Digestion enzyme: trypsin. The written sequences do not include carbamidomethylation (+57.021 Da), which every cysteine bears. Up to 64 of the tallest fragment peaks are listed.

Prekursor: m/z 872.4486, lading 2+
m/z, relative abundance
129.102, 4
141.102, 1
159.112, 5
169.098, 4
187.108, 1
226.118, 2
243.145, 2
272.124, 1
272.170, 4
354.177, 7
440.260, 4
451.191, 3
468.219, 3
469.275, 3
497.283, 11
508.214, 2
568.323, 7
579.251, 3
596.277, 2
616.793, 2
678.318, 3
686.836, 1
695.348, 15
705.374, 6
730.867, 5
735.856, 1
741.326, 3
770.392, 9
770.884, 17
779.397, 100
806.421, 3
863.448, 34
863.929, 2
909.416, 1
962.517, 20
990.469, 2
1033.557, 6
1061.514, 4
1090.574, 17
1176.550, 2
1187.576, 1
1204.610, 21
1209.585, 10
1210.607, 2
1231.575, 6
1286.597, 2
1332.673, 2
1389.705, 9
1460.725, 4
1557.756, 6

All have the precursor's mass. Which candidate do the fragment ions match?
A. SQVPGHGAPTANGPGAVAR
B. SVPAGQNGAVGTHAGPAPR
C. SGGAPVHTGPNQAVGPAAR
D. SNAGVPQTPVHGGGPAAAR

It's B: SVPAGQNGAVGTHAGPAPR.

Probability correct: 99%
Fragment ions:
a2: 159.11
b2-H2O: 169.10
b2: 187.11
int PAG: 226.12
y2: 272.17
int PAGQ: 354.18
y4: 440.26
int PAGQN: 468.22
y5: 497.28
y6: 568.32
y15-NH3^2: 686.84
y15^2: 695.35
y7: 705.37
y16^2: 730.87
y17-H2O^2: 770.39
y17-NH3^2: 770.88
y17^2: 779.40
y8: 806.42
y9: 863.45
precursor-NH3^2: 863.93
y10: 962.52
y11: 1033.56
y12: 1090.57
y13-NH3: 1187.58
y13: 1204.61
y14: 1332.67
y15: 1389.71
y16: 1460.73